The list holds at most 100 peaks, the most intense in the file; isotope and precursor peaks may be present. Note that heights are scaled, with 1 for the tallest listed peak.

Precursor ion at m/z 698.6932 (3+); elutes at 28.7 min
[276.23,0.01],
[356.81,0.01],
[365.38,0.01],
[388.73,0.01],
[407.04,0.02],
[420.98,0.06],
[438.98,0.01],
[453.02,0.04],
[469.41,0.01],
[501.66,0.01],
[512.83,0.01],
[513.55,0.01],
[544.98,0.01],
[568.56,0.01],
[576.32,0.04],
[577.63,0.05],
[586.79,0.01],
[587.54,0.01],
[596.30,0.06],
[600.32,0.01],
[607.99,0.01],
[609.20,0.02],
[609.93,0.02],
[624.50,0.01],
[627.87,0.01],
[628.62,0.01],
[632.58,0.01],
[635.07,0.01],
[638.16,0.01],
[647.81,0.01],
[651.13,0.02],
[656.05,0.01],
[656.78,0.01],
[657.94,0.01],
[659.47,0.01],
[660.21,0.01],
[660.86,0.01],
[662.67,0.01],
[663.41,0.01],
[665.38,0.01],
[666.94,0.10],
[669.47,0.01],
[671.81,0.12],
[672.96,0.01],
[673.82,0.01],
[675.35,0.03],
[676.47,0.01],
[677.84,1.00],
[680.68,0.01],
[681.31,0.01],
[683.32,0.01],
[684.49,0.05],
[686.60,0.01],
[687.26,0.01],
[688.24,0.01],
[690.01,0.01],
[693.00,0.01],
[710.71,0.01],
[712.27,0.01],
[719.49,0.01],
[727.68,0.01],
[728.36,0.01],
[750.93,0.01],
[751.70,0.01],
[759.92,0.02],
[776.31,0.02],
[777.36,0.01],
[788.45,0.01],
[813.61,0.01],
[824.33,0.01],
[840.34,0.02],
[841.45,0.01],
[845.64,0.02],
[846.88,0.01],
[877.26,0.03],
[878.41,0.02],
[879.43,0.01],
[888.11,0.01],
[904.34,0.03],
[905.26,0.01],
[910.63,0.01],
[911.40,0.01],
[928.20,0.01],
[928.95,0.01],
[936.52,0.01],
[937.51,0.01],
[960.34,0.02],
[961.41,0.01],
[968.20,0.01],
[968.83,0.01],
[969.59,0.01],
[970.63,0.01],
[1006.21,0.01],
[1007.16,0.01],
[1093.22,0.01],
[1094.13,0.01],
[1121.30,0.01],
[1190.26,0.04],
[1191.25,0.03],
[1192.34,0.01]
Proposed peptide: [TMT6plex]-RM[Oxidation]TAAQPSETTVGNMVR (confident)
Modifications: a TMT 6/10/11-plex tag on the N-terminus and oxidation on M2
Elemental formula: C82[13C]4H149N26[15N]O29S2
Intensity explained: 11%
Cleavages seen: 4 of 16
From protein: Translation initiation factor eIF2B subunit beta (EIF2B2, P49770)
Residues: 67-83
Residues whose order the peaks leave open: R1-Q6, P7-E9, G13-R17
Fragment assignments: 576.32: y5, 675.35: y6, 877.26: y8, 1190.26: y11, 904.34: b6, 453.02: b6^2, 676.47: y6 iso1, 878.41: y8 iso1, 905.26: b6 iso1, 1191.25: y11 iso1

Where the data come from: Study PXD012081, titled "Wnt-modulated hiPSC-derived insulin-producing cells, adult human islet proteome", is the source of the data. This one is from Homo sapiens. Sample details: run type: fraction series; material: hiPSC-derived pancreatic endocrine cells and adult pancreatic islets (mixed in TMT pool); extract: basic pH reversed-phase peptide fraction. Proteolytic enzyme: trypsin. Peptides were fragmented with CID and the spectra were recorded on Orbitrap Fusion. MS2 resolution: low (0.5 m/z tolerance).